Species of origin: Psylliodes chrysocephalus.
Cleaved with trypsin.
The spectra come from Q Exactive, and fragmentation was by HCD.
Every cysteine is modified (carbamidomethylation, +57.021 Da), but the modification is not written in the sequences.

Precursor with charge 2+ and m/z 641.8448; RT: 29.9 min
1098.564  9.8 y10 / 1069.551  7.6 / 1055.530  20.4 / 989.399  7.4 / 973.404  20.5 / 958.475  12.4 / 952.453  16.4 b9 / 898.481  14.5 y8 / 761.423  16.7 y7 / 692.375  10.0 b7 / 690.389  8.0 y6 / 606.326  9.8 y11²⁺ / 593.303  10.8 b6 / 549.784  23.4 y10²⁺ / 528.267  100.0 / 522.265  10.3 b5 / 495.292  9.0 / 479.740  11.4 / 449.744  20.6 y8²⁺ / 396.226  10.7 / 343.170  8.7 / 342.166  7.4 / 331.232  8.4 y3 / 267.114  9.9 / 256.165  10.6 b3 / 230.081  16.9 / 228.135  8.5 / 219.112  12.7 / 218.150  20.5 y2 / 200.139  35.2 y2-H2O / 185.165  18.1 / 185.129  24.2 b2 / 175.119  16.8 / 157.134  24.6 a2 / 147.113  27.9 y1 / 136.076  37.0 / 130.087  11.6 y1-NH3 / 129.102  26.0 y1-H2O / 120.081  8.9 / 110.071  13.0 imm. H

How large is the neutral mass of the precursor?
From (m/z − 1.00728) × 2 we get 1281.675 Da.

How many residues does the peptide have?
12 residues.

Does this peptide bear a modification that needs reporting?
No.

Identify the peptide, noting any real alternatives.
ALAEHAVMELAK (99%)

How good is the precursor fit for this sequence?
Calculated m/z: 641.8448; error: 0.0 ppm.

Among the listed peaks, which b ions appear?
b2, b3, b5, b6, b7 and b9.

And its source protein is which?
Fatty acyl-CoA reductase (PSYICH_LOCUS14214, A0A9P0D501), residues 216 to 227.